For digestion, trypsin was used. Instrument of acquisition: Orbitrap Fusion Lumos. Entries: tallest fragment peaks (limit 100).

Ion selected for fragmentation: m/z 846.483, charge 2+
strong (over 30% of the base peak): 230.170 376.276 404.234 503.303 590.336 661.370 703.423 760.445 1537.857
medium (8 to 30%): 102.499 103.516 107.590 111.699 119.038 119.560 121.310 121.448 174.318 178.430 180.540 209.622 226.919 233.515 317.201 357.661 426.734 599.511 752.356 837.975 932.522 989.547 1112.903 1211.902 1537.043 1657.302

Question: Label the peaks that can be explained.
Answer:
* 376.276 = y(1)
* 703.423 = y(4)
* 932.522 = y(7)
* 317.201 = b(1)
* 404.234 = b(2)
* 503.303 = b(3)
* 590.336 = b(4)
* 661.370 = b(5)
* 760.445 = b(6)
* 989.547 = b(9)
* 837.975 = prec-17^2
* 230.170 = whole tag

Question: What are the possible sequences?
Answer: [TMT6plex]-SSVSAVSAAPTEK[TMT6plex]
Match confidence: 99%
Next best: none found

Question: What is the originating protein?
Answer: Glucocorticoid receptor (NR3C1, A0A8C0QLS2), residues 142 to 154.

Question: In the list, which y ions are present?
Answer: y1, y4 and y7.

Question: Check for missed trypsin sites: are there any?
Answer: Count: 0.

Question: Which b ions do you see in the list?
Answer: b1, b2, b3, b4, b5, b6 and b9.